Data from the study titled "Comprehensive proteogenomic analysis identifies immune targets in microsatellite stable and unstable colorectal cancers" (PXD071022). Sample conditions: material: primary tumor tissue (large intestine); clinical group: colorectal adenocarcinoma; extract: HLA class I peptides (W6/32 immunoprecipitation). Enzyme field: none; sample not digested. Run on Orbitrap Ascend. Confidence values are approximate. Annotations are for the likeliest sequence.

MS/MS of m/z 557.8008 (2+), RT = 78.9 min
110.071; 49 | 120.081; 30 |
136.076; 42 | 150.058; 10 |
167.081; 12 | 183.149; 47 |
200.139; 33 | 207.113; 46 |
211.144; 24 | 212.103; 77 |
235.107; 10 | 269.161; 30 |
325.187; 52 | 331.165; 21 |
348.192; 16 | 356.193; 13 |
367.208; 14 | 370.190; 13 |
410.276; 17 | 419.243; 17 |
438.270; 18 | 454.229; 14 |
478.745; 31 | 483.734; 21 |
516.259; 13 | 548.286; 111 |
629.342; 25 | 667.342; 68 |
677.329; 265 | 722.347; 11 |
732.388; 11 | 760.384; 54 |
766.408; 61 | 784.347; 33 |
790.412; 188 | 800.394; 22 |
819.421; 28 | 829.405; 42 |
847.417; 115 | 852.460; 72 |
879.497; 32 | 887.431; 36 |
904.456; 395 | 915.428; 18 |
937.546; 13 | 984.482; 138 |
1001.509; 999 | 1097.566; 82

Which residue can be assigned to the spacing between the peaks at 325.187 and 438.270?
Observed difference: 113.083. Matching residue: leucine or isoleucine (L/I). Residue mass: 113.084.

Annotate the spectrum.
150.058 y1
183.149 a2
211.144 b2
212.103 int. PN
325.187 b3
410.276 a4
419.243 y3
438.270 b4
454.229 int. PNIE
548.286 y4
677.329 y5
790.412 y6
852.460 b7
887.431 y7-NH3
904.456 y7
984.482 y8-NH3
1001.509 y8

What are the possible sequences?
  LPNIEERIM - 0.99
Likely co-fragmented peptide: RDLMLMSHL (2+), giving y2 269.161, y3 356.193, b4 516.259, b5 629.342, b6 760.384, b7 847.417